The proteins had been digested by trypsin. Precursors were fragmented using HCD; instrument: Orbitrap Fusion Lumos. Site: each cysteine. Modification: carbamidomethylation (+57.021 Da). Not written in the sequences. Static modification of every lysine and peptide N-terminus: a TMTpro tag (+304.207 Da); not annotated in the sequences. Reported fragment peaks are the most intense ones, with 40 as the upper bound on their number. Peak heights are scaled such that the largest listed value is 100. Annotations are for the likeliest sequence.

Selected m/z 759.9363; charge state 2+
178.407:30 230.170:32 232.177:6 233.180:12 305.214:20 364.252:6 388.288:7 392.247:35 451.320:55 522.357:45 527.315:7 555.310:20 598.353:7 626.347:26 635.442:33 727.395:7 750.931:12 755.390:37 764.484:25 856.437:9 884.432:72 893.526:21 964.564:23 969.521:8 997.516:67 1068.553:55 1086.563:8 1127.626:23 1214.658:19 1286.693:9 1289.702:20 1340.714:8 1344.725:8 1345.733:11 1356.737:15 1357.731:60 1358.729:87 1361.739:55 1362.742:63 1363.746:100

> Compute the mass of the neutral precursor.
Using (m/z − 1.00728) × 2, the mass is 1517.858 Da.

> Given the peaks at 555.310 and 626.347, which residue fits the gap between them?
Measured gap 71.037 versus residue mass 71.037: a match to alanine (A).

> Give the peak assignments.
mz,ion
305.214,cleaved tag
364.252,a1
392.247,b1
451.320,y1
522.357,y2
527.315,a2
555.310,b2
598.353,a3
626.347,b3
635.442,y3
727.395,a4
750.931,precursor-H2O(2+)
755.390,b4
764.484,y4
856.437,a5
884.432,b5
893.526,y5
964.564,y6
969.521,a6
997.516,b6
1068.553,b7
1127.626,y7

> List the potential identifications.
1. SYAEELAK [firm, 99%]